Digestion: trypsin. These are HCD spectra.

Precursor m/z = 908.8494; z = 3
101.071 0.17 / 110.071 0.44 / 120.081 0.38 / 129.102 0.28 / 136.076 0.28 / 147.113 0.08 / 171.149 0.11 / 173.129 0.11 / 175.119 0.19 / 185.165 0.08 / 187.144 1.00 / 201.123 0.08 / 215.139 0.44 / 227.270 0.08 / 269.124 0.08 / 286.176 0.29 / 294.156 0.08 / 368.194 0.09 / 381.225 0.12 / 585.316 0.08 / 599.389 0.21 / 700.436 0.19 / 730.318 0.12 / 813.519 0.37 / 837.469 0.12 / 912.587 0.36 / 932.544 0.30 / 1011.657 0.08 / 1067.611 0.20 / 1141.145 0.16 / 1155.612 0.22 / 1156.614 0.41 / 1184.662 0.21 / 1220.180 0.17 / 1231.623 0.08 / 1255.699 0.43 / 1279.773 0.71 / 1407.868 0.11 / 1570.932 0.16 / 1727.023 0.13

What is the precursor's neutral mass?
Mass (neutral) 2723.526 Da, computed as (m/z − 1.00728) × 3.

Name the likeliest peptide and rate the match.
1) TIAASFGNVHGVYKPGNVVLTPTILR	99%

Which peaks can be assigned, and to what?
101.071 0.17 unassigned / 110.071 0.44 imm. H / 120.081 0.38 imm. F / 129.102 0.28 unassigned / 136.076 0.28 imm. Y / 147.113 0.08 unassigned / 171.149 0.11 unassigned / 173.129 0.11 unassigned / 175.119 0.19 y1 / 185.165 0.08 unassigned / 187.144 1.00 a2 / 201.123 0.08 unassigned / 215.139 0.44 b2 / 227.270 0.08 unassigned / 269.124 0.08 internal PGN / 286.176 0.29 b3 / 294.156 0.08 internal VHG / 368.194 0.09 internal PGNV / 381.225 0.12 unassigned / 585.316 0.08 unassigned / 599.389 0.21 y5 / 700.436 0.19 y6 / 730.318 0.12 unassigned / 813.519 0.37 y7 / 837.469 0.12 y24^3 / 912.587 0.36 y8 / 932.544 0.30 y17^2 / 1011.657 0.08 y9 / 1067.611 0.20 y20^2 / 1141.145 0.16 y21^2 / 1155.612 0.22 unassigned / 1156.614 0.41 unassigned / 1184.662 0.21 y22^2 / 1220.180 0.17 y23^2 / 1231.623 0.08 unassigned / 1255.699 0.43 y24^2 / 1279.773 0.71 y12 / 1407.868 0.11 y13 / 1570.932 0.16 y14 / 1727.023 0.13 y16